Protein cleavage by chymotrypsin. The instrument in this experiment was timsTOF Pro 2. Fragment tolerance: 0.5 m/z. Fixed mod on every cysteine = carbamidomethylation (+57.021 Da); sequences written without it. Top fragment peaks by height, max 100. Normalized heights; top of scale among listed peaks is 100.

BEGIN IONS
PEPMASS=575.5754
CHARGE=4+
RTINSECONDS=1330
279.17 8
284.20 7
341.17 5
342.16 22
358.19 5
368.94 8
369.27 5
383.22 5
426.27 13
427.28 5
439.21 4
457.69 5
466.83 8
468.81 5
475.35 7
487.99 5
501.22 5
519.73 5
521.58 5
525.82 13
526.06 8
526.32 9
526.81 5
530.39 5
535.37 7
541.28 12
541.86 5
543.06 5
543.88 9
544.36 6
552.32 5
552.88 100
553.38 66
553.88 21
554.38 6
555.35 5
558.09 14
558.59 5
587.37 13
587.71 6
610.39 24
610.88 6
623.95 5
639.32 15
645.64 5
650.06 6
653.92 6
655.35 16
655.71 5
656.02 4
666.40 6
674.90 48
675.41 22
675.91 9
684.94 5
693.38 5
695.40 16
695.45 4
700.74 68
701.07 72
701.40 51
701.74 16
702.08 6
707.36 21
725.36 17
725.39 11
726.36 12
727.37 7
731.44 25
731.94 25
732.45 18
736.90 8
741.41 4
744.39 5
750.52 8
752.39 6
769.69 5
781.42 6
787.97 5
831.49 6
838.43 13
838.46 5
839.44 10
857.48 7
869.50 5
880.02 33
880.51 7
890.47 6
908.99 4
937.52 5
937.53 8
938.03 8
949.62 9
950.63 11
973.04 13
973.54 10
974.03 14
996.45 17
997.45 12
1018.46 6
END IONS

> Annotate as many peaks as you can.
| m/z | ion |
|---|---|
| 284.20 | y2 +KH |
| 552.88 | y10^2 |
| 674.90 | y12^2 +ED |
| 731.44 | y13^2 +L |
| 525.82 | y14^3 +L |
| 880.02 | y16^2 +PS |
| 701.07 | y19^3 +PED |
| 541.28 | b5 |
| 725.36 | b7 +PS |
| 838.43 | b8 +L |
| 973.04 | b18^2 |
| 707.36 | b7-H2O |
| 426.27 | y4 or b4 |
| 610.39 | y6 or y11^2 |
| 937.53 | y17^2 or b17^2 |

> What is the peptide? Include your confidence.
{"AKPEDPSLLEDPRIKAIAAKH": "almost certain"}

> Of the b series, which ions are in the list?
b5, b7, b8 and b18.

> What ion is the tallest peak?
m/z 552.88 is identified as y10^2, representing the last 10 residues (PRIKAIAAKH), charge 2+.

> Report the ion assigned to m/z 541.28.
The signal at m/z 541.28 corresponds to b5, namely the first 5 residues (AKPED), charge 1+.

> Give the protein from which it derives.
Aldo-keto reductase family 1 member B1 (AKR1B1, P15121), residues 221 to 241.